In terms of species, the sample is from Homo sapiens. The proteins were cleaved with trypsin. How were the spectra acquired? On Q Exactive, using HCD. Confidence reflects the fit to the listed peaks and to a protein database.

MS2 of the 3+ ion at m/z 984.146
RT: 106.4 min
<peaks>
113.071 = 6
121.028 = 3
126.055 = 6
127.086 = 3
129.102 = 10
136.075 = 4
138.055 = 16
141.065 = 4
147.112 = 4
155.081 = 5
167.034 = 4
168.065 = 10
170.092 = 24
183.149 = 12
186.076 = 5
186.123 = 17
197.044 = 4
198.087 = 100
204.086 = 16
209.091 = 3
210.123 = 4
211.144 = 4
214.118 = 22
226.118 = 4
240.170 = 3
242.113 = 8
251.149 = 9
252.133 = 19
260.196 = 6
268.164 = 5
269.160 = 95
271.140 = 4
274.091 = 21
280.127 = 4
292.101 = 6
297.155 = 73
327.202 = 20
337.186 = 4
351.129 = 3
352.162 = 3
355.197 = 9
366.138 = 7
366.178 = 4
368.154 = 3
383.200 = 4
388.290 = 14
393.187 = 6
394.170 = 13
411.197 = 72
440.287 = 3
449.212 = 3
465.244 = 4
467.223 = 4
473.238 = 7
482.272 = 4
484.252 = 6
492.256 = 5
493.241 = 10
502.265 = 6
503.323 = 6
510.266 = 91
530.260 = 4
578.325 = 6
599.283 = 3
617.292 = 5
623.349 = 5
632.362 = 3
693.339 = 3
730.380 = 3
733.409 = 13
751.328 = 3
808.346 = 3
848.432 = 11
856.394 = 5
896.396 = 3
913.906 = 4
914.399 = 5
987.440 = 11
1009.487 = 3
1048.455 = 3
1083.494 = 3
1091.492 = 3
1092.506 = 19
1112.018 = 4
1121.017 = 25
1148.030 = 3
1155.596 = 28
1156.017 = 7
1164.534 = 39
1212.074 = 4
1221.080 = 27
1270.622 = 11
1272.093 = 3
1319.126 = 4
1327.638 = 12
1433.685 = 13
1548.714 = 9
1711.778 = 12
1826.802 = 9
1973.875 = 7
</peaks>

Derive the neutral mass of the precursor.
2949.416 Da, which is the difference m/z − 1.00728 multiplied by 3.

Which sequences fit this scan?
[+26.0157]-NGVNVISGPIFDYDYDGLHDTEDKIK (prob. 90%)

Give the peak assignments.
113.07 [a1], 127.09 [int(GP-CO)], 129.10 [y1-H2O], 136.08 [imm. Y], 141.07 [b1], 147.11 [y1], 155.08 [int(GP)], 170.09 [a2], 183.15 [int(PI-CO)], 186.12 [int(VN-CO)], 198.09 [b2], 211.14 [int(PI)], 214.12 [int(VN)], 242.11 [int(SGP)], 251.15 [int(LH)], 260.20 [y2], 268.16 [int(GPI)], 269.16 [a3], 271.14 [int(GVN)], 280.13 [b3-NH3], 297.16 [b3], 327.20 [int(NVI)], 355.20 [int(ISGP)], 366.18 [int(LHD)], 383.20 [a4], 388.29 [y3], 393.19 [b4-H2O], 394.17 [b4-NH3], 411.20 [b4], 467.22 [int(LHDT)], 473.24 [int(PIFD)], 482.27 [a5], 492.26 [b5-H2O], 493.24 [b5-NH3], 510.27 [b5], 623.35 [b6], 632.36 [y5], 733.41 [y6], 751.33 [int(PIFDYD)], 848.43 [y7], 856.39 [y14 2+], 913.91 [y15 2+], 987.44 [y16 2+], 1083.49 [y18-H2O 2+], 1092.51 [y18 2+], 1112.02 [y19-H2O 2+], 1121.02 [y19 2+], 1155.60 [y10], 1156.02 [y20-NH3 2+], 1164.53 [y20 2+], 1212.07 [y21-H2O 2+], 1221.08 [y21 2+], 1270.62 [y11], 1319.13 [y23-NH3 2+], 1327.64 [y23 2+], 1433.69 [y12], 1548.71 [y13], 1711.78 [y14], 1826.80 [y15], 1973.88 [y16]

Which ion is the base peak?
m/z: 198.087 | Ion: b2 | Description: the first 2 residues (NG), charge 1+